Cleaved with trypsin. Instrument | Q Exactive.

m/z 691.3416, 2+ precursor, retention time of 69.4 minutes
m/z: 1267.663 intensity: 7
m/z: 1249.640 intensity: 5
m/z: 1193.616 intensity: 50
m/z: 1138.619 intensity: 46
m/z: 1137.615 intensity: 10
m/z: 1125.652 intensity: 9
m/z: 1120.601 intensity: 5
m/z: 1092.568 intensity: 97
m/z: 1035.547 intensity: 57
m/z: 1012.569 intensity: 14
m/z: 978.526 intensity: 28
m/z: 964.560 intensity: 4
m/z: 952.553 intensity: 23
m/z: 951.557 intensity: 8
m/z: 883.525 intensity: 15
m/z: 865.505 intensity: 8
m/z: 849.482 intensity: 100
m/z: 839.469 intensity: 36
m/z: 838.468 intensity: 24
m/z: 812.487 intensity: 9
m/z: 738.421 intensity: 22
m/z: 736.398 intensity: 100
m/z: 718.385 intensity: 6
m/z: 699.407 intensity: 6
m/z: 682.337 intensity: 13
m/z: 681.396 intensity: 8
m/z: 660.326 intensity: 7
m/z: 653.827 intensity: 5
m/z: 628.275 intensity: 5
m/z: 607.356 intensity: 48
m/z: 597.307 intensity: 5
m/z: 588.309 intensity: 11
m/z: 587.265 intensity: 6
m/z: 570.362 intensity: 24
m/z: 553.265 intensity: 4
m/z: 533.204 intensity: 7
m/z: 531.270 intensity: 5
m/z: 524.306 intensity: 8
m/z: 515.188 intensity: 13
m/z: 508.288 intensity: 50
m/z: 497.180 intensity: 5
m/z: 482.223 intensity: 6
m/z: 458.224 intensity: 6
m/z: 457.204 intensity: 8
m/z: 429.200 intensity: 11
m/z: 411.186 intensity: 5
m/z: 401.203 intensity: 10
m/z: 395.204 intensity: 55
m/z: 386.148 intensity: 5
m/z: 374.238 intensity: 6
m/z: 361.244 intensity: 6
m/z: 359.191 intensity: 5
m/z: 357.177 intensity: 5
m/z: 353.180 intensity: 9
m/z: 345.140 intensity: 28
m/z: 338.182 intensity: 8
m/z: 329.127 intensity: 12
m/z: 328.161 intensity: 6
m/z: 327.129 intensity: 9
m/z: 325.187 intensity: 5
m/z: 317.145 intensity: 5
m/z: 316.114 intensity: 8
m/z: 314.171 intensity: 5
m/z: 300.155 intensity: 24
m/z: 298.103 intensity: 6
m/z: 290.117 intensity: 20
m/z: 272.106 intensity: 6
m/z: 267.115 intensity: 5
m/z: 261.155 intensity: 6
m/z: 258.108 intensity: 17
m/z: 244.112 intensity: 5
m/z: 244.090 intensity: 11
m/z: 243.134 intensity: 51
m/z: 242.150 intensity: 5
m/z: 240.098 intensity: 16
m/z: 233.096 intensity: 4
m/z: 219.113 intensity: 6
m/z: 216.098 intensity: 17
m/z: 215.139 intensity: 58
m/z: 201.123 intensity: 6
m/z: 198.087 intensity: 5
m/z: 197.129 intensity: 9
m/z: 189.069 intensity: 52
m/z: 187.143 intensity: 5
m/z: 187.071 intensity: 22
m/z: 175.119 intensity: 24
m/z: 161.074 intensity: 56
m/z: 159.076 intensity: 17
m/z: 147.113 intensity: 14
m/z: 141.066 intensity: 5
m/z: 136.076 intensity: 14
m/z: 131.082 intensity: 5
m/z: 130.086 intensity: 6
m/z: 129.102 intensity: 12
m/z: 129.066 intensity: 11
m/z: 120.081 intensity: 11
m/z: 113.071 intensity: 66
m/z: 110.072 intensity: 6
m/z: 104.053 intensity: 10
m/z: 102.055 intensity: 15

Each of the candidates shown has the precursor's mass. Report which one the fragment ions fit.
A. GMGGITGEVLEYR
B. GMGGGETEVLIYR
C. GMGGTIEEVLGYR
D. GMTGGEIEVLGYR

Option D. b and y ion matches: 5 for A, 5 for B, 10 for C and 15 for D.

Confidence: confident, 99%
Peak identities:
849.482 y7
736.398 y6
1092.568 y10
1035.547 y9
161.074 a2
395.204 y3
189.069 b2
508.288 y4
1193.616 y11
607.356 y5
978.526 y8
345.140 internal TGGE
175.119 y1
187.071 internal GE
290.117 b3
216.098 internal TGG
159.076 internal TG
102.055 immonium E
136.076 immonium Y
682.337 precursor-H2O^2+
515.188 b6-H2O
329.127 b4-H2O
588.309 y11-H2O^2+
244.090 internal GGE
104.053 immonium M
338.182 y2
533.204 b6
272.106 b3-H2O
718.385 y6-H2O
198.087 internal TGG-H2O
131.082 internal TG-CO
141.066 internal TG-H2O
386.148 b5-H2O
597.307 y11^2+
628.275 b7-H2O
653.827 y12-H2O^2+
357.177 internal GGEI
233.096 internal MT
Probable co-eluting peptide: LEGELTGGVYTLK, 2+, precursor 690.37. Ions: y1 147.113, b2 243.134, b3 300.155, y3 361.244, b4 429.200, y4 524.306, y8 838.468, y9 951.557, y11 1137.615